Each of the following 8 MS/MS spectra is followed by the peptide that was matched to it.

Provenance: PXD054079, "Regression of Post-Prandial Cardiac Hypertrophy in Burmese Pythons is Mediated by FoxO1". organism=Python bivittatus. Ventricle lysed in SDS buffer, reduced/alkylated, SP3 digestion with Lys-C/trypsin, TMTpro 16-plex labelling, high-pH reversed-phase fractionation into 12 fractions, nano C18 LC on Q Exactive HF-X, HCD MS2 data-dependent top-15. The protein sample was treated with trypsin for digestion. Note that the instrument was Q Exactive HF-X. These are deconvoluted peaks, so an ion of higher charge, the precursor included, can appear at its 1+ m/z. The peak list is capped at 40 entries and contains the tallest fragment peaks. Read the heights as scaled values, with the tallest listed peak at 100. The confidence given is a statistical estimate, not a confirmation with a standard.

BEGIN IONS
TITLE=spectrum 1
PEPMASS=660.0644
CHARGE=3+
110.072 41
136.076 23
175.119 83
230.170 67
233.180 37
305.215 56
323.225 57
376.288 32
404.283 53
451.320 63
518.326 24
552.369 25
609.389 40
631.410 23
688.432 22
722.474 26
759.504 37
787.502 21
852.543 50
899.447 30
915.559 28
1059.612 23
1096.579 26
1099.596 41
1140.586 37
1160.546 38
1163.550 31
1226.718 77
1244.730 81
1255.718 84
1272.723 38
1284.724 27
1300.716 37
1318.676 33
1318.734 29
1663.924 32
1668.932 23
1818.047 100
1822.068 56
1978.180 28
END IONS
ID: [+304.2071]-K[+304.2071]DFQELGTK[+304.2071]
Probability: 0.90
Peak assignments: y1 = 451.320 | y2 = 552.369 | y3 = 609.389 | y4 = 722.474 | b2 = 852.543 | precursor = 1978.180 | cleaved tag = 305.215

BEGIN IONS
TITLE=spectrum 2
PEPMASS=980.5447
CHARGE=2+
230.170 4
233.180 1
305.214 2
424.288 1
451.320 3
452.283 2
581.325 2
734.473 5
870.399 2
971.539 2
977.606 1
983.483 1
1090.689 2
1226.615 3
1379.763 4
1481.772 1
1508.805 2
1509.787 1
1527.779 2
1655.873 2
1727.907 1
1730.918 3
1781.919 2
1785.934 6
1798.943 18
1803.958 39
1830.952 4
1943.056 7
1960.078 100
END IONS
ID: [+304.2071]-FEC[+57.0215]EISRPSVK[+304.2071]
Probability: 0.90
Peak assignments: y1 = 451.320 | y4 = 734.473 | y6 = 977.606 | y7 = 1090.689 | y9 = 1379.763 | y10 = 1508.805 | b1 = 452.283 | b2 = 581.325 | b4 = 870.399 | b5 = 983.483 | b7 = 1226.615 | a1 = 424.288 | precursor-H2O++ = 971.539 | precursor = 1960.078 | cleaved tag = 305.214

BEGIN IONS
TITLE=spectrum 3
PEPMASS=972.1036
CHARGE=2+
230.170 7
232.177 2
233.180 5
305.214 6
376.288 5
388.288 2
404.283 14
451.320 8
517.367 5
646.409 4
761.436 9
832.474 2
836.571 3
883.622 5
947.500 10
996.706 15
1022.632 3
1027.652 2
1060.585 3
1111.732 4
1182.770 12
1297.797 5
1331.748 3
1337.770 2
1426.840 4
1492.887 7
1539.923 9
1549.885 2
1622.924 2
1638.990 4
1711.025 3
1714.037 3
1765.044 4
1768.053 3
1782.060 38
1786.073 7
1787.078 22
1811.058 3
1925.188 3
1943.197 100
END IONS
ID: [+304.2071]-VLEDADLK[+304.2071]K[+304.2071]
Probability: 0.99
Peak assignments: y1 = 451.320 | y2 = 883.622 | y3 = 996.706 | y4 = 1111.732 | y5 = 1182.770 | y6 = 1297.797 | y7 = 1426.840 | y8 = 1539.923 | b1 = 404.283 | b2 = 517.367 | b3 = 646.409 | b4 = 761.436 | b5 = 832.474 | b6 = 947.500 | b7 = 1060.585 | b8 = 1492.887 | a1 = 376.288 | precursor = 1943.197 | cleaved tag = 305.214

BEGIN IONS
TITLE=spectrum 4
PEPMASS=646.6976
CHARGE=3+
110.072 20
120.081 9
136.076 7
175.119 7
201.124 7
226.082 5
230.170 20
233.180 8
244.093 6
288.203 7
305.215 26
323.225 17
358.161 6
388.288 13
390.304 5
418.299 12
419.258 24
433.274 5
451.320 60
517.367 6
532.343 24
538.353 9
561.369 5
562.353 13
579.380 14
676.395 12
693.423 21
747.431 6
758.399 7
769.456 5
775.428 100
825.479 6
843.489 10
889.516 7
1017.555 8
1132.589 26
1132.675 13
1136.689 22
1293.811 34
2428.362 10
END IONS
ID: [+304.2071]-NINEIEDLNQK[+304.2071]
Probability: 0.99
Peak assignments: y1 = 451.320 | y2 = 579.380 | y3 = 693.423 | b1 = 419.258 | b2 = 532.343 | b4 = 775.428 | b6 = 1017.555 | b7 = 1132.589 | y2-H2O = 561.369 | y2-NH3 = 562.353 | y3-NH3 = 676.395 | b4-NH3 = 758.399 | a4 = 747.431 | NE-H2O internal = 226.082 | NE internal = 244.093 | IED internal = 358.161 | cleaved tag = 305.215

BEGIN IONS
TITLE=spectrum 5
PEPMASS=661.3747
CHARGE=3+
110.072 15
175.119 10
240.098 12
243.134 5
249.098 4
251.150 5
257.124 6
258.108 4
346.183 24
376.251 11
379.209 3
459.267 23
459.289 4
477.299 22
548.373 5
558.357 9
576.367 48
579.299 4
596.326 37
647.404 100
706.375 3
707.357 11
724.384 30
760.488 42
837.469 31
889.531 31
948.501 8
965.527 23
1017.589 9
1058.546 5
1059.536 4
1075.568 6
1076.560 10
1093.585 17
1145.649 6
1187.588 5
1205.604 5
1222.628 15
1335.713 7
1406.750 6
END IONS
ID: [+304.2071]-ATVALEQQLQHLGNR
Probability: 0.99
Peak assignments: y1 = 175.119 | y3 = 346.183 | y4 = 459.267 | y5 = 596.326 | y6 = 724.384 | y7 = 837.469 | y8 = 965.527 | y9 = 1093.585 | y10 = 1222.628 | y11 = 1335.713 | y12 = 1406.750 | b1 = 376.251 | b2 = 477.299 | b3 = 576.367 | b4 = 647.404 | b5 = 760.488 | b6 = 889.531 | b7 = 1017.589 | b8 = 1145.649 | y5-NH3 = 579.299 | y6-NH3 = 707.357 | y8-NH3 = 948.501 | y9-NH3 = 1076.560 | y10-NH3 = 1205.604 | b2-H2O = 459.289 | b3-H2O = 558.357 | a3 = 548.373 | EQ-H2O internal = 240.098 | LE internal = 243.134 | HL internal = 251.150 | QQ internal = 257.124 | EQ internal = 258.108 | LQH internal = 379.209 | immonium H = 110.072

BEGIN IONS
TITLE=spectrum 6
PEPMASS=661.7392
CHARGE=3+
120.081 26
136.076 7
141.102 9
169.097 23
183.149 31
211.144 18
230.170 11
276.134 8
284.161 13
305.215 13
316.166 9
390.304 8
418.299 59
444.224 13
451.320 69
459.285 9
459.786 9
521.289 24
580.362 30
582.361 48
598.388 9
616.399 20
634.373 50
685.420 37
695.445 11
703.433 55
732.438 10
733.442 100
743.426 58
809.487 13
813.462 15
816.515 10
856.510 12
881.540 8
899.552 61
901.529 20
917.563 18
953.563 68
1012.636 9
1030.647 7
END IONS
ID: [+304.2071]-LPTSITLPIYEK[+304.2071]
Probability: 0.99
Peak assignments: y1 = 451.320 | y2 = 580.362 | y3 = 743.426 | y4 = 856.510 | y5 = 953.563 | b1 = 418.299 | b3 = 616.399 | b4 = 703.433 | b5 = 816.515 | b6 = 917.563 | b7 = 1030.647 | b3-H2O = 598.388 | b4-H2O = 685.420 | b6-H2O = 899.552 | b7-H2O = 1012.636 | a1 = 390.304 | LP-CO internal = 183.149 | LP internal = 211.144 | immonium Y = 136.076 | cleaved tag = 305.215

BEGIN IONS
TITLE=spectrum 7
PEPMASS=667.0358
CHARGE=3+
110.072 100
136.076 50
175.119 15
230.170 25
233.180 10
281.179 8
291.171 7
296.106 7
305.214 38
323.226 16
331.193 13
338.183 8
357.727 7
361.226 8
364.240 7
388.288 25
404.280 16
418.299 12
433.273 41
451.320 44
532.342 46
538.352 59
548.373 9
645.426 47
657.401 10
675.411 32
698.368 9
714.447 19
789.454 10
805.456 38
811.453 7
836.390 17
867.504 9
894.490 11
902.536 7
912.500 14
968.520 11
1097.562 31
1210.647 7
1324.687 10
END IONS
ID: [+304.2071]-QVLC[+57.0215]YELNHSK[+304.2071]
Probability: 0.99
Peak assignments: y1 = 451.320 | y2 = 538.352 | y3 = 675.411 | y4 = 789.454 | y5 = 902.536 | b1 = 433.273 | b2 = 532.342 | b3 = 645.426 | b4 = 805.456 | b5 = 968.520 | b6 = 1097.562 | b7 = 1210.647 | b8 = 1324.687 | y3-H2O = 657.401 | immonium H = 110.072 | immonium Y = 136.076 | cleaved tag = 305.214

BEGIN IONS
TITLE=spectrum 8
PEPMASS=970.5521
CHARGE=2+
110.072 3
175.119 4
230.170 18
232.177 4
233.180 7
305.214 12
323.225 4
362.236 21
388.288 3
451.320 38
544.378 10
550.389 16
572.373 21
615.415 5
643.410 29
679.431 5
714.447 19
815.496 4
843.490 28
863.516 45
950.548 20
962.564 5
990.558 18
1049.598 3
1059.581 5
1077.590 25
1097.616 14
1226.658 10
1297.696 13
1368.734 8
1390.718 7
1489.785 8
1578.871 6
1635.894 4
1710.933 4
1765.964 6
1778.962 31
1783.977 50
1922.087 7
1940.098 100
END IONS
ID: [+304.2071]-GPLAAEFSPSEVK[+304.2071]
Probability: 0.99
Peak assignments: y1 = 451.320 | y2 = 550.389 | y3 = 679.431 | y5 = 863.516 | y6 = 950.548 | y7 = 1097.616 | y8 = 1226.658 | y9 = 1297.696 | y10 = 1368.734 | y12 = 1578.871 | b1 = 362.236 | b3 = 572.373 | b4 = 643.410 | b5 = 714.447 | b6 = 843.490 | b7 = 990.558 | b8 = 1077.590 | b11 = 1390.718 | b12 = 1489.785 | b8-H2O = 1059.581 | a3 = 544.378 | a4 = 615.415 | a6 = 815.496 | a7 = 962.564 | a8 = 1049.598 | precursor = 1940.098 | cleaved tag = 305.214